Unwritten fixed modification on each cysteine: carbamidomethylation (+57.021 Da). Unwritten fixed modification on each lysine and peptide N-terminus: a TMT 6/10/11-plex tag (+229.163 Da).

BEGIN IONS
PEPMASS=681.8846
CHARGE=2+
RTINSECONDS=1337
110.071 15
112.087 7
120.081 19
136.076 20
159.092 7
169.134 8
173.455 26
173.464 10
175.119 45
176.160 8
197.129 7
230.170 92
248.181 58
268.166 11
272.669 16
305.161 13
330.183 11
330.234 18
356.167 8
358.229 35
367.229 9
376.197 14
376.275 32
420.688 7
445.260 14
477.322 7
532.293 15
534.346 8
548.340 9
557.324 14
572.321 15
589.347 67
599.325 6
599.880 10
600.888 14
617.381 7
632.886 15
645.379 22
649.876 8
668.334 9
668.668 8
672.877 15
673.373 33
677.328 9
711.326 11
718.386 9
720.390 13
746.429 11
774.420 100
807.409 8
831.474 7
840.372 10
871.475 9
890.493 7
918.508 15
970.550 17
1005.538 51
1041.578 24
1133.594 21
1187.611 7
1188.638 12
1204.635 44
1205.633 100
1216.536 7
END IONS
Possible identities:
1. QSSLEPVAFR 99%
PTMs: only the fixed ones
Monoisotopic mass: 1361.7506 Da
Mass error: +3.0 ppm
Matched intensity: 55%
Cleavages seen: 9 of 9
Protein: Coronin-7 (CORO7, P57737)
Measured neutral mass: 1361.755 Da
Assignments:
  112.087 immonium R-NH3
  120.081 immonium F
  169.134 int(PV-CO)
  175.119 y_1
  197.129 int(PV)
  230.170 tag ion
  268.166 int(PVA)
  305.161 y_2-NH3
  330.234 a_1
  358.229 b_1
  376.197 y_3-NH3
  445.260 b_2
  532.293 b_3
  572.321 y_5-NH3
  589.347 y_5
  617.381 a_4
  645.379 b_4
  672.877 precursor-H2O 2+
  673.373 precursor-NH3 2+
  718.386 y_6
  746.429 a_5
  774.420 b_5
  831.474 y_7
  871.475 b_6
  918.508 y_8
  970.550 b_7
  1005.538 y_9
  1041.578 b_8
  1188.638 b_9

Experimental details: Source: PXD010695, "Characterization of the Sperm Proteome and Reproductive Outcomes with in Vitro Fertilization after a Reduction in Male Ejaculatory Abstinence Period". The sample comes from Homo sapiens. Experimental condition: material: sperm from semen; clinical group: normal. The enzyme used for digestion was trypsin. Spectra from Orbitrap Fusion, fragmentation method HCD.